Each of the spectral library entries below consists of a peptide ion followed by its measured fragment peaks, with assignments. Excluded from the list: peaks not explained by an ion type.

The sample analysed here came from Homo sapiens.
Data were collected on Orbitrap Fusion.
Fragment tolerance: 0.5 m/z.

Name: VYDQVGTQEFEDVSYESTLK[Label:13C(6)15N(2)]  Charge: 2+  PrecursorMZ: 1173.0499
[
	235.16  731 "a2"
	263.17  659 "b2"
	268.20  200 "y2"
	369.25  228 "y3"
	378.21  428 "b3"
	379.14  137 "b3+i"
	456.31  621 "y4"
	478.26  201 "a4"
	489.24  181 "b4-17"
	506.28  662 "b4"
	507.24  211 "b4+i"
	577.28  217 "a5"
	585.30  314 "y5"
	586.28  132 "y5+i"
	605.37  286 "b5"
	748.44  351 "y6"
	749.43  148 "y6+i"
	835.45  1000 "y7"
	836.46  390 "y7+i"
	934.53  356 "y8"
	935.52  222 "y8+i"
	975.57  135 "y17-18^2"
	1049.54  466 "y9"
	1050.53  236 "y9+i"
	1178.55  353 "y10"
	1179.51  272 "y10+i"
	1325.64  600 "y11"
	1326.66  491 "y11+i"
	1437.62  130 "y12-17"
	1454.68  442 "y12"
	1455.64  389 "y12+i"
	1565.69  257 "y13-17"
	1566.73  220 "y13-17+i"
	1582.75  210 "y13"
	1583.78  168 "y13+i"
	1683.75  165 "y14"
	1684.77  175 "y14+i"
	1722.78  136 "y15-18"
	1723.76  219 "y15-17"
	1740.77  655 "y15"
	1839.78  125 "y16"
	1840.76  172 "y16+i"
]
Estimated probability: 0.99